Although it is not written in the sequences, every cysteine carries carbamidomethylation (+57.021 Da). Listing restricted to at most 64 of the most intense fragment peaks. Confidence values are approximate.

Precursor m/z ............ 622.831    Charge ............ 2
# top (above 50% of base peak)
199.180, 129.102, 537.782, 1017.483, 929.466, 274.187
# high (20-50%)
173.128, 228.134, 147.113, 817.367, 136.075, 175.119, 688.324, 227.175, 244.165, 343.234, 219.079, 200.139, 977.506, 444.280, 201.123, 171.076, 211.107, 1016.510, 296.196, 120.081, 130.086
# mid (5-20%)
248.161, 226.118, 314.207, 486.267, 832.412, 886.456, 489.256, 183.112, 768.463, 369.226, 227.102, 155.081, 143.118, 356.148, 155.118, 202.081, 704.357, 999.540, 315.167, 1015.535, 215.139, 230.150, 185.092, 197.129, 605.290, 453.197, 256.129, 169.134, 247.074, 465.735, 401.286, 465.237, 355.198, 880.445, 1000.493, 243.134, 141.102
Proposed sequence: LLSLESDNQPK at M+1 (fairly confident, 90%)
Modified residues: none | Calculated monoisotopic mass: 1242.6456 Da | Explained intensity: 35% | Bonds covered: 7 of 10 | Order not shown by the fragments: S6-D7, N8-Q9
Marked peaks: 129.102 (y1-18), 130.086 (y1-17), 147.113 (y1), 199.180 (a2), 227.175 (b2), 244.165 (y2), 296.196 (b3-18), 314.207 (b3), 355.198 (y3-17), 486.267 (y4), 688.324 (y6), 817.367 (y7), 1000.493 (b9), 1017.483 (y9)

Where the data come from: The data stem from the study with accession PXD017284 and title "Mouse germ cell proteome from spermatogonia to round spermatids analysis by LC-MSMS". Taxon: Mus musculus. Sample details: material: male germ cells; time: round spermatids; fraction: fraction 1. The digesting enzyme was trypsin. Instrument = Q Exactive HF; fragmentation = HCD.